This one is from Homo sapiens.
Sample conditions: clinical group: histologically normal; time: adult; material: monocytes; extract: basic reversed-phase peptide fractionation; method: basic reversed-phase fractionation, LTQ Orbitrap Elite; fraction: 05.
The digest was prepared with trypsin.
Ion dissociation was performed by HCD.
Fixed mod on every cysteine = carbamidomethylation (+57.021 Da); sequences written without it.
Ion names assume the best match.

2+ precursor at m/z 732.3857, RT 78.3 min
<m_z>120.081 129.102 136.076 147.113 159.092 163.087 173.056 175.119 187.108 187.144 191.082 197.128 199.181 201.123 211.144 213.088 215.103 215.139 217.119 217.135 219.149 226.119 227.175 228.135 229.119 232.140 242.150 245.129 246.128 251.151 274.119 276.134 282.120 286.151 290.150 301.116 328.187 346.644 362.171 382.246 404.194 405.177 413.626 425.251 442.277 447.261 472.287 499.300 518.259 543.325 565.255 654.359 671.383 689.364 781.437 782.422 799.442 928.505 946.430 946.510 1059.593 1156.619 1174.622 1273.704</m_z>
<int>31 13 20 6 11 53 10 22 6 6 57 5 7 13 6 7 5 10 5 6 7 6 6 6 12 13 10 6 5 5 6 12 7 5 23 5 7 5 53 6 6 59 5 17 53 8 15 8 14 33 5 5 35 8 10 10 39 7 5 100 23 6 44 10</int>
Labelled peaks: 120.081 -> immonium F; 163.087 -> a1+; 175.119 -> y1+; 187.108 -> internal-VD-CO; 191.082 -> b1+; 201.123 -> internal-DI-CO; 211.144 -> internal-PL; 215.103 -> internal-VD; 229.119 -> internal-DI; 232.140 -> y2+; 276.134 -> internal-FQ; 290.150 -> b2+; 328.187 -> internal-VDI; 404.194 -> internal-FQQ; 405.177 -> b3+; 425.251 -> y4-NH3+; 442.277 -> y4+; 518.259 -> b4+; 543.325 -> y5+; 654.359 -> y6-NH3+; 671.383 -> y6+; 781.437 -> y7-H2O+; 782.422 -> y7-NH3+; 799.442 -> y7+; 928.505 -> y8-H2O+; 946.510 -> y8+; 1059.593 -> y9+; 1156.619 -> y10-H2O+; 1174.622 -> y10+
Sequence: [Carbamyl]-FVDIFQQTPLGR (confidence 0.99)
Modified residues: carbamylation on the N-terminus | Explained intensity: 70% | Protein: E3 ubiquitin-protein ligase RNF213 (RNF213, Q63HN8) | Species: Homo sapiens | Precursor neutral mass: 1462.757 Da